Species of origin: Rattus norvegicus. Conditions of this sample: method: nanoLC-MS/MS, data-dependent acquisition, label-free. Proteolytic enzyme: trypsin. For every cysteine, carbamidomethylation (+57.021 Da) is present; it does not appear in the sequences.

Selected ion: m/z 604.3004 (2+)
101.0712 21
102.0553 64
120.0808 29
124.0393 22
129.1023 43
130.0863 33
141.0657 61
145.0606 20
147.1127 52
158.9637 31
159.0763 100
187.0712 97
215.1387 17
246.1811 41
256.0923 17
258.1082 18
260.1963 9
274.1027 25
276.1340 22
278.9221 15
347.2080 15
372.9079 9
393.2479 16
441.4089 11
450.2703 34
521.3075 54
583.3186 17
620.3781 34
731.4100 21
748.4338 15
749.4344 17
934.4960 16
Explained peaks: {"159.0763": "a2", "187.0712": "b2", "102.0553": "imm(E)", "521.3075": "y5", "147.1127": "y1", "129.1023": "y1-H2O", "246.1811": "y2", "620.3781": "y6", "450.2703": "y4", "130.0863": "y1-NH3", "120.0808": "imm(F)", "274.1027": "b3", "276.1340": "int. AGF", "731.4100": "y7-NH3", "101.0712": "imm(Q)", "145.0606": "int. SG", "258.1082": "int. EQ", "256.0923": "b3-H2O", "934.4960": "y9", "393.2479": "y3", "748.4338": "y7"}
Potential peptides:
1) GESGEQVAGFVK 99%
Modified residues: none; Precursor mass error: -1.5 ppm; Matched intensity: 77%; Backbone bonds with an ion: 9 of 11; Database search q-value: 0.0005; From protein: Carboxypeptidase (Ctsa, A6JXC2); Taxon: Rattus norvegicus; Specificity: one end was not made by the enzyme; Residues whose order the peaks leave open: G1-E2, G4-E5